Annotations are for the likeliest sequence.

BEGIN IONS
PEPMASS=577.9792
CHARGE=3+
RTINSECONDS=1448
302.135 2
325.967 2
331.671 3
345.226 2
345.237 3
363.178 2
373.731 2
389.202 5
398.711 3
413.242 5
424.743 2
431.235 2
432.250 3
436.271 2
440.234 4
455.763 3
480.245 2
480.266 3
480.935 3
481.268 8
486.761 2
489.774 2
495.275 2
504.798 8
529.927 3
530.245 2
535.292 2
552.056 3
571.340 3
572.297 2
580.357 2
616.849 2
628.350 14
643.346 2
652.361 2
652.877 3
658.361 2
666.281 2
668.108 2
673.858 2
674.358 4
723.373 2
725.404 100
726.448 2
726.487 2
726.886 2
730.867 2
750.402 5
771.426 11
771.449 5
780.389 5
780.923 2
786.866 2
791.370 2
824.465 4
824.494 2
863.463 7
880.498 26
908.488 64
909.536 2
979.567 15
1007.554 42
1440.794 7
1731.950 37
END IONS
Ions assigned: [(345.226, "y3"), (628.350, "y6"), (725.404, "y7"), (824.465, "y8"), (481.268, "y9++"), (616.849, "y12++"), (652.361, "y13++"), (1440.794, "y14"), (480.935, "y14+++"), (535.292, "y15+++"), (771.426, "b7"), (908.488, "b8"), (1007.554, "b9"), (495.275, "b9-H2O++"), (1731.950, "precursor")]
ID: KYHASAIHVPGPEVAR
Chance of being right: 99%
Next best: none in contention
Error: -3.4 ppm; Matched intensity: 63%; Bond coverage: 9 of 15; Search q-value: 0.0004; Neutral mass: 1730.916 Da

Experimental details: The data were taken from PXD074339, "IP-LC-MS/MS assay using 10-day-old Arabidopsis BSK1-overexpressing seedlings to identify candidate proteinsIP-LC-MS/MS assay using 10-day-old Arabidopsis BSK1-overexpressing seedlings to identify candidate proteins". Species sampled: Arabidopsis thaliana. Recorded for this sample: material: seedlings; time: 10 days; extract: anti-GFP immunoprecipitation. Proteins were cut into peptides with trypsin. Peptides were fragmented with CID and the spectra were recorded on timsTOF Pro.